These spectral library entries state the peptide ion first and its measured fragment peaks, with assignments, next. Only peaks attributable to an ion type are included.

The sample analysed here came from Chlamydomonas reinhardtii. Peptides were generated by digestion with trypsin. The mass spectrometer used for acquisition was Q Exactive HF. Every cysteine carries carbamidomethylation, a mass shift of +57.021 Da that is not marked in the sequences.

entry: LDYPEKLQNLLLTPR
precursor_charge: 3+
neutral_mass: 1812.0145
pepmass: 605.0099
msms:
  136.076: 42  # Y immonium
  175.119: 11  # y1
  201.124: 17  # a2
  229.118: 21  # b2
  272.171: 18  # y2
  486.303: 46  # y4
  599.386: 79  # y5
  711.424: 77  # y12++
  826.520: 63  # y7
  1067.654: 100  # y9
Assignment confidence: very high

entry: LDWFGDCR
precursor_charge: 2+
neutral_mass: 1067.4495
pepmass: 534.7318
msms:
  120.081: 10  # F immonium
  159.091: 27  # W immonium
  175.119: 8  # y1
  201.123: 6  # a2
  229.117: 3  # b2
  318.125: 5  # y2-NH3
  335.149: 73  # y2
  412.160: 5  # y6-NH3++
  450.175: 6  # y3
  490.171: 4  # y4-NH3
  507.197: 58  # y4
  654.263: 100  # y5
  840.345: 96  # y6
  955.368: 43  # y7
Assignment confidence: very high

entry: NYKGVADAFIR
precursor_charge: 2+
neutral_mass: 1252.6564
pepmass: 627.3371
msms:
  120.081: 2  # F immonium
  136.075: 4  # Y immonium
  143.117: 1  # internal-VA-CO
  171.113: 1  # internal-VA
  175.119: 5  # y1
  219.112: 1  # internal-AF
  228.134: 2  # internal-GVA
  250.118: 7  # a2
  288.200: 2  # y2
  292.167: 1  # internal-YK
  488.780: 9  # y9++
  506.309: 15  # y4
  692.376: 19  # y6
  791.442: 9  # y7
  848.460: 100  # y8
  976.554: 37  # y9
Assignment confidence: very high